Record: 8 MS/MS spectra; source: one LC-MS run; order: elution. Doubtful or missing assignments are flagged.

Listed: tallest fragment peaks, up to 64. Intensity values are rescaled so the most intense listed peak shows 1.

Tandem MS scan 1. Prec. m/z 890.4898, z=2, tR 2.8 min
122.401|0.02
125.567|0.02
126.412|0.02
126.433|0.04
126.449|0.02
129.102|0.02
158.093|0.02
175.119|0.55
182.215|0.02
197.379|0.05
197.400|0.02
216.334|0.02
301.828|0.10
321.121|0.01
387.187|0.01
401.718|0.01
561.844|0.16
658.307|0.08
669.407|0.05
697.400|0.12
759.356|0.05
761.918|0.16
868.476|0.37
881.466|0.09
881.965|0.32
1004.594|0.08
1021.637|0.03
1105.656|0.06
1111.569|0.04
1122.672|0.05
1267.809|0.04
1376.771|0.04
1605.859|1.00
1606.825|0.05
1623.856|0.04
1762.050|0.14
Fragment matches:
- 175.12: y1 +R
- 669.41: y6
- 1021.64: y9 +PVR
- 1122.67: y10 +T
- 561.84: y10²⁺
- 697.40: y13²⁺ +AAE
- 761.92: y14²⁺ +E
- 387.19: b3 +KEE
- 658.31: b6 +AAE
- 759.36: b7 +T
- 1111.57: b10 +PVR
- 1605.86: b15
- 158.09: y1-NH3
- 1004.59: y9-NH3
- 1105.66: y10-NH3
- 1376.77: y13-NH3
- 881.97: p-NH3²⁺
Proposed peptide: KEEAAETPVRPTPAKR
How sure: 0.90
Molecular formula: C76H130N24O25; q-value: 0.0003; Species: Sordaria macrospora; Measured neutral mass: 1778.965 Da

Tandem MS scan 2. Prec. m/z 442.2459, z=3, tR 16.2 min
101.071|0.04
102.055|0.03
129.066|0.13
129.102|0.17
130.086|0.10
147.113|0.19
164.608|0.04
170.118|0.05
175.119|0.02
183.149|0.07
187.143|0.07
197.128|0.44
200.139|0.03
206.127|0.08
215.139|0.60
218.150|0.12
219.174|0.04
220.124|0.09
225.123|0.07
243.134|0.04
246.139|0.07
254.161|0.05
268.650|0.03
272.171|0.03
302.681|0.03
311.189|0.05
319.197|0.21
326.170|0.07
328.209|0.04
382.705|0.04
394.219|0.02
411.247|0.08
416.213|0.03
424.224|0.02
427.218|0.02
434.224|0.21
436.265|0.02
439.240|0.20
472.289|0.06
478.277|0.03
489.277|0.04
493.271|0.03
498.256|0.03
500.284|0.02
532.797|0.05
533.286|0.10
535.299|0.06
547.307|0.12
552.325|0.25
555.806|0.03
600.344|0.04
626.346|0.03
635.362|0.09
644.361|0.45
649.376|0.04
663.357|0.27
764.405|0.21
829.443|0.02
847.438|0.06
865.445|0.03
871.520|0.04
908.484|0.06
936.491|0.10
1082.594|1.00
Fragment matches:
- 147.11: y1 +K
- 218.15: y2 +A
- 319.20: y3 +T
- 434.22: y4 +D
- 547.31: y5 +L
- 644.36: y6 +P
- 829.44: y8 +GQ
- 493.27: y9²⁺ +R
- 1082.59: y10 +P
- 243.13: b2 +EI
- 129.10: y1-H2O
- 130.09: y1-NH3
- 200.14: y2-H2O
- 416.21: y4-H2O
- 626.35: y6-H2O
- 532.80: y10-H2O²⁺
- 533.29: y10-NH3²⁺
- 225.12: b2-H2O
- 478.28: b4-H2O
- 535.30: b5-H2O
- 663.36: b6-H2O
- 102.06: a1
- 215.14: a2
- 254.16: internal PR
- 326.17: internal PLD
- 427.22: internal PLDT
- 439.24: internal PRGQ
- 498.26: internal PLDTA
- 649.38: internal PRGQPL
- 101.07: imm. Q
Proposed peptide: EIPRGQPLDTAK
How sure: 0.99
Molecular formula: C57H97N17O19; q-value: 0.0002; Species: Sordaria macrospora; Measured neutral mass: 1323.716 Da

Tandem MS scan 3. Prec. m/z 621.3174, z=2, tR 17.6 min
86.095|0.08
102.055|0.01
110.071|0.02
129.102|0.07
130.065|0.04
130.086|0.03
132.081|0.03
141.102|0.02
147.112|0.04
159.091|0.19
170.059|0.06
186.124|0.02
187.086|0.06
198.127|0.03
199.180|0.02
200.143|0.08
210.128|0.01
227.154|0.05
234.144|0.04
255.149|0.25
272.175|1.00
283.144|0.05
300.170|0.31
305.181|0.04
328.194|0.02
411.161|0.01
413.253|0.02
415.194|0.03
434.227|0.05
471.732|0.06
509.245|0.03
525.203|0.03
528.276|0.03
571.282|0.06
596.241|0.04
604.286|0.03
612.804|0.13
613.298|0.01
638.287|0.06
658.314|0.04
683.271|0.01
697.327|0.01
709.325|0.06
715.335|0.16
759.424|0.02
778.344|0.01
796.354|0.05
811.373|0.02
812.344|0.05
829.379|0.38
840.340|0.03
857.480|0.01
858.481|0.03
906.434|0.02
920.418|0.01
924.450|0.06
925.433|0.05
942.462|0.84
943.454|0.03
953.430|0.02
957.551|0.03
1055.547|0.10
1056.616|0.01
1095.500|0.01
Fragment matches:
- 147.11: y1 +K
- 234.14: y2 +S
- 305.18: y3 +A
- 434.23: y4 +E
- 571.28: y5 +H
- 658.31: y6 +S
- 715.34: y7 +G
- 829.38: y8 +N
- 415.19: y8²⁺
- 942.46: y9 +I
- 471.73: y9²⁺
- 1055.55: y10 +I
- 528.28: y10²⁺
- 300.17: b2 +WI
- 413.25: b3 +I
- 129.10: y1-H2O
- 130.09: y1-NH3
- 697.33: y7-H2O
- 811.37: y8-H2O
- 812.34: y8-NH3
- 924.45: y9-H2O
- 925.43: y9-NH3
- 920.42: b8-NH3
- 272.18: a2
- 612.80: p-NH3²⁺
- 411.16: internal GSHE
- 86.10: imm. L/I
- 102.06: imm. E
- 110.07: imm. H
- 159.09: imm. W
Proposed peptide: WIINGSHEASK
How sure: 0.99
Molecular formula: C55H84N16O17; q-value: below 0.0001; Species: Sordaria macrospora; Measured neutral mass: 1240.620 Da

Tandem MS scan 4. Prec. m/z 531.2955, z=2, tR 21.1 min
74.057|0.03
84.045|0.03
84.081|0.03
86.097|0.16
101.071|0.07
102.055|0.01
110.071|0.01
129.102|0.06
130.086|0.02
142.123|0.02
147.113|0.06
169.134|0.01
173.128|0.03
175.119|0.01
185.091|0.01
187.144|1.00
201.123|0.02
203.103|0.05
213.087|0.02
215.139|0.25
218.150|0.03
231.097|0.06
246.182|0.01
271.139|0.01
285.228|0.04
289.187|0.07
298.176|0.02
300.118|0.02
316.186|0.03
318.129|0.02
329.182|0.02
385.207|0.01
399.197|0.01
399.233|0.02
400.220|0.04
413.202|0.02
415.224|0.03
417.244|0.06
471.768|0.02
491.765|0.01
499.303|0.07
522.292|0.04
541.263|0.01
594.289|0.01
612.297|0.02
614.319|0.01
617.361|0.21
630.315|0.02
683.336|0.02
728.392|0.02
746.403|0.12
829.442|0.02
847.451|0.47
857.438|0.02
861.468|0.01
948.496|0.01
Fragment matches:
- 147.11: y1 +K
- 861.47: y8
- 948.50: y9 +S
- 201.12: b2 +LS
- 129.10: y1-H2O
- 130.09: y1-NH3
- 173.13: a2
- 522.29: p-H2O²⁺
- 84.05: imm. E-H2O
- 84.08: imm. K-NH3
- 86.10: imm. L/I
- 101.07: imm. Q
- 102.06: imm. E
Proposed peptide: LSSSLEAVQK
How sure: 0.70
Not ruled out: LSGNTLDTLK, probability 0.10
Measured neutral mass: 1060.576 Da

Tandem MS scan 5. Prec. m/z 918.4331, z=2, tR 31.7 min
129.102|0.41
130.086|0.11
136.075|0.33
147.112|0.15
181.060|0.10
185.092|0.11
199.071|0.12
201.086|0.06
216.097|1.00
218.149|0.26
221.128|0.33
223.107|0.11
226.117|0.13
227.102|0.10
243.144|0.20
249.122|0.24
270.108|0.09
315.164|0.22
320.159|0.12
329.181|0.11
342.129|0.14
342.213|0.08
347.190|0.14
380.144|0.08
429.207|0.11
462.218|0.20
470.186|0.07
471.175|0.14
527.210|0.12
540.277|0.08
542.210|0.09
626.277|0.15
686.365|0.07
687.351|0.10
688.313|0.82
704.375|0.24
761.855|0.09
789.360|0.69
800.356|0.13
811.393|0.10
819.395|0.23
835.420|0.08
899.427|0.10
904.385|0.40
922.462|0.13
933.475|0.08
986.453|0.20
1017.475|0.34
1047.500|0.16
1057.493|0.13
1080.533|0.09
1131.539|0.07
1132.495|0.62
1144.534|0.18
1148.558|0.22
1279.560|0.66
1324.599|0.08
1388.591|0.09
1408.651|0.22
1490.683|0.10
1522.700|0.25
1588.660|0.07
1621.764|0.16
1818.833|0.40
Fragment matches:
- 147.11: y1 +K
- 218.15: y2 +A
- 347.19: y3 +E
- 462.22: y4 +D
- 688.31: y6 +PE
- 789.36: y7 +T
- 904.39: y8 +D
- 1017.48: y9 +I
- 1132.50: y10 +D
- 1279.56: y11 +F
- 216.10: b2 +SQ
- 315.16: b3 +V
- 429.21: b4 +N
- 704.38: b6 +KF
- 819.40: b7 +D
- 1047.50: b9 +ID
- 1148.56: b10 +T
- 129.10: y1-H2O
- 130.09: y1-NH3
- 329.18: y3-H2O
- 199.07: b2-NH3
- 540.28: b5-NH3
- 686.37: b6-H2O
- 201.09: internal EA
- 227.10: internal PE
- 243.14: internal NK
- 342.13: internal PED
- 342.21: internal VNK
- 542.21: internal PEDEA
Proposed peptide: SQVNKFDIDTPEDEAK
How sure: 0.99
Molecular formula: C78H122N20O31; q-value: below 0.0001; Species: Sordaria macrospora; Measured neutral mass: 1834.852 Da
Probable co-eluting peptide: TFAEDESASVQNTM[Oxidation]YK (2+), giving b2 249.12, b3 320.16, y6 800.36, y7 899.43, y8 986.45, y9 1057.49, y12 1388.59

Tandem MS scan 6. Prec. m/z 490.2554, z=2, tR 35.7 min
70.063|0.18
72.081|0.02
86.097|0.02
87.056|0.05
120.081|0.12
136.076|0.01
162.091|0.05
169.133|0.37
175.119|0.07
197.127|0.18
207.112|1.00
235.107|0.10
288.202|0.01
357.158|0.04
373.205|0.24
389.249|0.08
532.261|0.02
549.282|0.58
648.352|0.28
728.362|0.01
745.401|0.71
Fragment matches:
- 175.12: y1 +R
- 288.20: y2 +I
- 389.25: y3 +T
- 549.28: y4 +C[Carbamidomethyl]
- 648.35: y5 +V
- 745.40: y6 +P
- 373.21: y6²⁺
- 235.11: b2 +SF
- 207.11: a2
- 169.13: internal PV-CO
- 197.13: internal PV
- 357.16: internal PVC[Carbamidomethyl]
- 72.08: imm. V
- 86.10: imm. L/I
- 120.08: imm. F
Proposed peptide: SFPVC[Carbamidomethyl]TIR
How sure: 0.99
Molecular formula: C43H70N12O12S; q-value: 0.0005; Species: Sordaria macrospora; Measured neutral mass: 978.496 Da

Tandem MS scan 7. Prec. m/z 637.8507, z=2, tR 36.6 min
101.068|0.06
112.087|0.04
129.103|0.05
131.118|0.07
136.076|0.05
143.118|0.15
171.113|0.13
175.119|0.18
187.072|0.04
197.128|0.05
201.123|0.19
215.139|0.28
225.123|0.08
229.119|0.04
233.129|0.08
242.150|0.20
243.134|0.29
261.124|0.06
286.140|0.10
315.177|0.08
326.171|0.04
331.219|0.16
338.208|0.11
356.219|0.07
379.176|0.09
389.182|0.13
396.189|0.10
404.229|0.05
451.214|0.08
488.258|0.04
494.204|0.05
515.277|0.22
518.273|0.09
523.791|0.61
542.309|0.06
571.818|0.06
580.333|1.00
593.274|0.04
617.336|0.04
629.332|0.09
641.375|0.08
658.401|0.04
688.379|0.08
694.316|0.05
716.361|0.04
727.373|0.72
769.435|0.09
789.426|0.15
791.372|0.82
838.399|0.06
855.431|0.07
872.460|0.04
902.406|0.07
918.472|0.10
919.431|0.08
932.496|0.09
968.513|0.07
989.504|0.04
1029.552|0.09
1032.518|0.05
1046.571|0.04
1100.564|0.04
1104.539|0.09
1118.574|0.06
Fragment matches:
- 175.12: y1 +R
- 331.22: y2 +R
- 658.40: y5 +VVE
- 1046.57: y8 +PYQ
- 523.79: y8²⁺
- 580.33: y9²⁺ +L
- 229.12: b2 +DL
- 326.17: b3 +P
- 716.36: b6 +YQV
- 1100.56: b9 +VER
- 542.31: y4-NH3
- 641.38: y5-NH3
- 769.44: y6-NH3
- 932.50: y7-NH3
- 1029.55: y8-NH3
- 515.28: y8-NH3²⁺
- 571.82: y9-NH3²⁺
- 201.12: a2
- 629.33: p-NH3²⁺
- 389.18: internal PYQ
- 112.09: imm. R-NH3
- 136.08: imm. Y
Proposed peptide: DLPYQVVERR
How sure: 0.90
Molecular formula: C56H91N17O17; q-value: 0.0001; Species: Sordaria macrospora; Measured neutral mass: 1273.687 Da

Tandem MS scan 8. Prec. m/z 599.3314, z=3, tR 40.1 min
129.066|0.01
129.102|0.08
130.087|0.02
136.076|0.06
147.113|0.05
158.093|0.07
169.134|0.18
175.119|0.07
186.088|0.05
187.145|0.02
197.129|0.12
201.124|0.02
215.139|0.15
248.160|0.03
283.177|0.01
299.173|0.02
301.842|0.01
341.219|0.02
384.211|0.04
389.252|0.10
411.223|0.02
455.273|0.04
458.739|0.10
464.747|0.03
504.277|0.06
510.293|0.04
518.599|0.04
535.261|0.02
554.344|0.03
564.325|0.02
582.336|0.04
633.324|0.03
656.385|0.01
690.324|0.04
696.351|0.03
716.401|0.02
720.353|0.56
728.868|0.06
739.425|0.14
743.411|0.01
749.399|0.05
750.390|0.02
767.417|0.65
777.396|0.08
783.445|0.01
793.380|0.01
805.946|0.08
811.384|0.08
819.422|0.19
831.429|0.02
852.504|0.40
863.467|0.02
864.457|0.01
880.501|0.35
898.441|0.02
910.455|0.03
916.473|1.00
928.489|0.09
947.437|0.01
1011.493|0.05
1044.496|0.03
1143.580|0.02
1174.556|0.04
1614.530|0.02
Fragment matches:
- 175.12: y1 +R
- 389.25: y3 +TL
- 504.28: y4 +D
- 633.32: y5 +E
- 720.35: y6 +S
- 819.42: y7 +V
- 916.47: y8 +P
- 458.74: y8²⁺
- 749.40: y13²⁺
- 805.95: y14²⁺ +L
- 186.09: b2 +NA
- 299.17: b3 +L
- 455.27: b4 +R
- 767.42: b7 +PSQ
- 384.21: b7²⁺
- 880.50: b8 +I
- 582.34: b11²⁺ +PVS
- 750.39: b7-NH3
- 863.47: b8-NH3
- 158.09: a2
- 739.43: a7
- 852.50: a8
- 169.13: internal PV-CO
- 187.15: internal TL-CO
- 197.13: internal PV
- 215.14: internal TL
Proposed peptide: NALRPSQIPVSEDTLR
How sure: 0.90
Molecular formula: C76H130N24O26; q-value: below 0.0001; Species: Sordaria macrospora; Measured neutral mass: 1794.972 Da
Probable co-eluting peptide: EIPPGKYTVDADVYTK (3+), giving y1 147.11, y2 248.16, y3 411.22, y4 510.29, y7 811.38, y8 910.46

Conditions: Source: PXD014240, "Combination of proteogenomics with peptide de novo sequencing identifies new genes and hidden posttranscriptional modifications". Material from Sordaria macrospora was analysed. Sample conditions: strain: R19027 (wild type); genotype: wild type; genome: PRJNA391581; material: mycelium; time: 7 days; medium: BMM liquid medium; method: trypsin digestion, pH 8. The enzyme used for digestion was trypsin.